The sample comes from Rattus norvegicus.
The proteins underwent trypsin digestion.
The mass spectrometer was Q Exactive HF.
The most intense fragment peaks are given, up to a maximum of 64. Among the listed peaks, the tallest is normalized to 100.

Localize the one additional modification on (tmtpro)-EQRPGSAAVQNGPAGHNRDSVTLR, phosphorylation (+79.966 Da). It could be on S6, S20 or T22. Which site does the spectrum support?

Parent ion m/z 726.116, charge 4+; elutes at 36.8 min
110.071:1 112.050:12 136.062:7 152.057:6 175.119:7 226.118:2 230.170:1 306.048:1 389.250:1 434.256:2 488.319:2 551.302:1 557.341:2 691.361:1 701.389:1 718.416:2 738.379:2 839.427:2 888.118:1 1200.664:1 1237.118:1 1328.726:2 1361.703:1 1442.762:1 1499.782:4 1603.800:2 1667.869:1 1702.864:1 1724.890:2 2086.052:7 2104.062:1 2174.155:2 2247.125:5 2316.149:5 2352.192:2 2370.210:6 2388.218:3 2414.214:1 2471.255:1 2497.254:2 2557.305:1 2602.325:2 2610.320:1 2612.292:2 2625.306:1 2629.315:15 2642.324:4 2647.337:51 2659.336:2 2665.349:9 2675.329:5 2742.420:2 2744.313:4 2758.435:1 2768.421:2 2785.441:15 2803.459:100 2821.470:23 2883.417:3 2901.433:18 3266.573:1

What is seen for y3 at 389.250 and y4 at 488.319 fits S20 and does not fit T22. With the modification on S20 there is a fit to b10 at 1328.726, b12 at 1499.782 and b19 at 2247.125; with it on S6 there is not. Site assignment: S20 ((tmtpro)-EQRPGSAAVQNGPAGHNRDS(ph)VTLR).

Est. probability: 99%
Peak labels: p at 2901.433, y1 at 175.119, y21-H3PO4 at 2086.052, y23-H3PO4 at 2370.210, b19 at 2247.125, b20-H3PO4 at 2316.149, b12 at 1499.782, b1 at 434.256, b10 at 1328.726, b3 at 718.416, y5-H3PO4 at 557.341, y15-H3PO4 at 1603.800, b15 at 1724.890, y4 at 488.319, y14-H3PO4^2 at 738.379, int GPA at 226.118, b9 at 1200.664, y13-H3PO4 at 1361.703, b8^2 at 551.302, y16-H3PO4 at 1702.864, b11 at 1442.762, imm(H) at 110.071, b14 at 1667.869, y3 at 389.250, b3-NH3 at 701.389